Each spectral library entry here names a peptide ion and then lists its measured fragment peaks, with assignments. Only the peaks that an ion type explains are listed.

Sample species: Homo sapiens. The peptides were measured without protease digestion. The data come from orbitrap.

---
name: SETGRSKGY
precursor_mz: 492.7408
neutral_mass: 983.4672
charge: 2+
ms2:
  74.0606: 3  # immonium T
  84.0448: 4  # immonium E-H2O
  84.0812: 90  # immonium K-NH3
  101.1076: 3  # immonium K
  136.0757: 10  # immonium Y
  182.0810: 9  # y1
  189.0868: 25  # a2
  217.0817: 23  # b2
  239.1023: 8  # y2
  440.2189: 5  # y8-H2O^2
  667.3502: 11  # y6
  746.3785: 11  # b7
  768.3993: 54  # y7
  785.3887: 4  # b8-H2O
  803.3967: 13  # b8
  897.4398: 8  # y8
  984.4705: 100  # p
Certainty: near certain, 99%

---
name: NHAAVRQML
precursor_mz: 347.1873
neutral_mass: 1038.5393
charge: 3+
ms2:
  84.0449: 8  # immonium Q-NH3
  86.0969: 45  # immonium L/I
  101.0712: 6  # immonium Q
  104.0531: 23  # immonium M
  132.1019: 41  # y1
  224.1142: 3  # a2
  235.0821: 12  # b2-NH3
  252.1089: 30  # b2
  316.6662: 4  # b6-NH3^2
  323.1457: 7  # b3
  394.1827: 3  # b4
  454.7287: 3  # b8^2
  529.2900: 6  # y4-H2O
  547.3005: 4  # y4
  649.3511: 22  # b6
  749.4141: 18  # a7
  760.3831: 27  # b7-NH3
  777.4086: 100  # b7
Certainty: near certain, 99%

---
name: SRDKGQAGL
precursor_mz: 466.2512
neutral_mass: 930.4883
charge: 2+
ms2:
  84.0814: 6  # immonium K-NH3
  86.0971: 5  # immonium L/I
  132.1020: 3  # y1
  171.1129: 2  # y2-H2O
  189.1237: 4  # y2
  227.1141: 4  # b2-NH3
  260.1605: 2  # y3
  328.1624: 1  # b6-NH3^2
  363.1888: 2  # b7-H2O^2
  391.6979: 2  # b8-H2O^2
  457.2461: 2  # p-H2O^2
  457.7406: 4  # p-NH3^2
  487.2630: 2  # b4
  672.3394: 5  # b6
  715.3833: 12  # a7
  726.3524: 10  # b7-NH3
  743.3779: 6  # b7
  783.3740: 4  # b8-NH3
  800.3989: 4  # b8
  931.4948: 100  # p
Certainty: near certain, 99%